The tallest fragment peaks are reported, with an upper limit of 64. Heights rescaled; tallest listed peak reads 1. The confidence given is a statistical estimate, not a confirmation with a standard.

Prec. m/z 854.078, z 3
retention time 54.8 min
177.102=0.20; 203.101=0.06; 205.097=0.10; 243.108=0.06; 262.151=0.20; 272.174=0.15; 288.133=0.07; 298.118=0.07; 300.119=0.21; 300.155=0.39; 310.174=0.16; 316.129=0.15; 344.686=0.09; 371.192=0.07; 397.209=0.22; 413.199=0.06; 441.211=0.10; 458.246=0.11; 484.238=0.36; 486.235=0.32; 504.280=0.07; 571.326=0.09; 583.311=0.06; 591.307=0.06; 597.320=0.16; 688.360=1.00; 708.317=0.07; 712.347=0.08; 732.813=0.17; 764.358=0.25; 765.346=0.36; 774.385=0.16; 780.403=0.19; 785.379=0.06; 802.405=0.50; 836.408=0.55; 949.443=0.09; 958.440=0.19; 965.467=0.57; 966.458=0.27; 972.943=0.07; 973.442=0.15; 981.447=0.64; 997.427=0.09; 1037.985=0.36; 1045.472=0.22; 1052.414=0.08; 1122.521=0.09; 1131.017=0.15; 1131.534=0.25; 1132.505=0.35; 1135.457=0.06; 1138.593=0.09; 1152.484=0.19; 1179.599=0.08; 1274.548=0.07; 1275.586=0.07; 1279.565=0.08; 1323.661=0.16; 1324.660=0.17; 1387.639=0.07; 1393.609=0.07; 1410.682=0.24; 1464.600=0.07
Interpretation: GLEWIGEIN[+0.9840]HSGSTNYNPSLKSR (medium); or GLEWIGEINHSGSTNYNPSLKSR isolated at M+1 (very low)
Protein: Immunoglobulin heavy variable 4-34 (IGHV4-34, P06331)
Location: 70-92
Protein's organism: Homo sapiens
Precursor neutral mass: 2559.212 Da
Identified fragments (first sequence): 262.151 -> y2, 1179.599 -> y10, 1323.661 -> y12, 1410.682 -> y13, 774.385 -> y14 2+, 300.155 -> b3, 486.235 -> b4, 785.379 -> b7, 972.943 -> y18-NH3 2+, 1122.521 -> y20-NH3 2+, 973.442 -> y18-NH3 2+ isotope, 1324.660 -> y12 isotope

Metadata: This sample is of Homo sapiens origin. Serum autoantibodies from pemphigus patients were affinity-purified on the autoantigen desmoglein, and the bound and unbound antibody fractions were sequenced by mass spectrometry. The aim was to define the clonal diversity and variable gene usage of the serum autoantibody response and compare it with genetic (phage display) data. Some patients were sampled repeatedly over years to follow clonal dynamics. Sample details: material: serum antibodies; extract: desmoglein affinity column unbound fraction; method: LC-MS/MS, Q Exactive Plus. Proteins were subjected to digestion with trypsin. Fragmented using HCD.